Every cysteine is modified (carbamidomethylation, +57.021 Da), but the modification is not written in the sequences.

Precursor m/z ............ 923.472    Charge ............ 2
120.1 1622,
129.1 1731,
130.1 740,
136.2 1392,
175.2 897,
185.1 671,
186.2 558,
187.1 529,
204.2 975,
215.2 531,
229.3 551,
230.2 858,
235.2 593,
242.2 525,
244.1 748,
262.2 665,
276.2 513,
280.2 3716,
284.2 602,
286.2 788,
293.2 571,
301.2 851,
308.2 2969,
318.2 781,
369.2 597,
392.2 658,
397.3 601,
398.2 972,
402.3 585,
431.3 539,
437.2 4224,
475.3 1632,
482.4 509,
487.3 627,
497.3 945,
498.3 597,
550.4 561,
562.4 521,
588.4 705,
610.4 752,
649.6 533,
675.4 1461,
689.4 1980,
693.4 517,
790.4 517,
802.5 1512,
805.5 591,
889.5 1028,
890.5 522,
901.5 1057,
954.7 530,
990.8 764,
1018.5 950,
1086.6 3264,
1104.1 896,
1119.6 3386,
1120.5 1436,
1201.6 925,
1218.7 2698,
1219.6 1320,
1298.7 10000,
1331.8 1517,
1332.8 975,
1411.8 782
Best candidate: TQDGLLVTEVDLNLCR 99%
Elemental formula: C77H132N22O28S
Matched intensity: 30%
From protein: Beta-ureidopropionase (A0A913YWW3)
Organism: Exaiptasia diaphana
Observed mass: 1844.929 Da
Stretches of unproven order: T1-Q2, D3-G4, N13-C15
Fragment ions: 1119.6 y9 | 1218.7 y10 | 1331.8 y11 | 675.4 y5 | 1120.5 y9+i | 1219.6 y10+i | 889.5 y7 | 1332.8 y11+i | 1018.5 y8 | 497.3 b5-18 | 1201.6 y10-17 | 175.2 y1 | 230.2 b2 | 318.2 y2-17 | 610.4 b6-18 | 487.3 a5 | 402.3 b4 | 431.3 y3-17 | 890.5 y7+i | 562.4 y4 | 790.4 y6

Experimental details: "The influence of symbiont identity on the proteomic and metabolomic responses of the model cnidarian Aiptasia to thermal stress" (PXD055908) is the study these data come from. Sample from Exaiptasia diaphana. The enzyme used for digestion was trypsin. The instrument in this experiment was Orbitrap Fusion Lumos; ions were fragmented by HCD. MS2 resolution: low (0.5 m/z tolerance).